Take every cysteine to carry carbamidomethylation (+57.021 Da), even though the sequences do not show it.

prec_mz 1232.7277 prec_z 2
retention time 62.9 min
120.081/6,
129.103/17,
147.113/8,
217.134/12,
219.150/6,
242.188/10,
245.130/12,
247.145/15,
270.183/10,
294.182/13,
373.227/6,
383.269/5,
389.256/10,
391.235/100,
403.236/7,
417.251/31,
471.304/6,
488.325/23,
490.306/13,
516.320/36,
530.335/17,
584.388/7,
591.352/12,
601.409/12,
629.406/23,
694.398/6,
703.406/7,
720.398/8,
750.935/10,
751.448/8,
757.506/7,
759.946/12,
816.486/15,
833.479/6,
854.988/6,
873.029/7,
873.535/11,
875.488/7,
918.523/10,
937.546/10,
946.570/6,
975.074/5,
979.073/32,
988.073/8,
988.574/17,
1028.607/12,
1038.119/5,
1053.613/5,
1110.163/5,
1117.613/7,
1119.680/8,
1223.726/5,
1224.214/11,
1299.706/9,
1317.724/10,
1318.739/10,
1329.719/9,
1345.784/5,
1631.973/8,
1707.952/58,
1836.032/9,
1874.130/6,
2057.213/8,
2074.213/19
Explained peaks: y1 +K = 147.113 | y2 +F = 294.182 | y3 +P = 391.235 | y4 +V = 490.306 | y5 +T = 591.352 | y6 +E = 720.398 | y7 +L = 833.479 | y8 +I = 946.570 | y12 = 1345.784 | y15 +PQH = 1707.952 | y16 +K = 1836.032 | y16(2+) = 918.523 | y17(2+) +L = 975.074 | b2 +VF = 247.145 | b4 +LG = 417.251 | b5 +V = 516.320 | b6 +L = 629.406 | b7 +K = 757.506 | b10 +PQH = 1119.680 | b13(2+) +QAS = 703.406 | b14(2+) +I = 759.946 | b15 +I = 1631.973 | b15(2+) = 816.486 | b16(2+) +L = 873.029 | b17(2+) +E = 937.546 | b18(2+) +T = 988.073 | b19 +V = 2074.213 | y1-H2O = 129.103 | y3-H2O = 373.227 | b13-H2O(2+) = 694.398 | b14-H2O(2+) = 750.935 | b18-H2O(2+) = 979.073 | b19-NH3 = 2057.213 | b19-H2O(2+) = 1028.607 | a2 = 219.150 | a4 = 389.256 | a5 = 488.325 | a6 = 601.409 | parent-H2O(2+) = 1223.726 | parent-NH3(2+) = 1224.214 | internal PF-CO = 217.134 | internal LK = 242.188 | internal PF = 245.130 | internal LGV = 270.183 | internal LGVL = 383.269 | immonium F = 120.081 | b16(2+) 13C = 873.535 | b18(2+) 13C = 988.574
Top candidate: VFLGVLKPQHQASIILETVPFK
Conf.: confident, 99%
Formula: C118H190N28O29; Mass error: +6.3 ppm; From protein: Protein-glutamine gamma-glutamyltransferase 5 (TGM5, O43548); Order taken from the database: V1-F2, L3-G4, P8-H10, Q11-S13

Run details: The sample material stems from Homo sapiens. Proteins were proteolysed with trypsin. The method of fragmentation was HCD.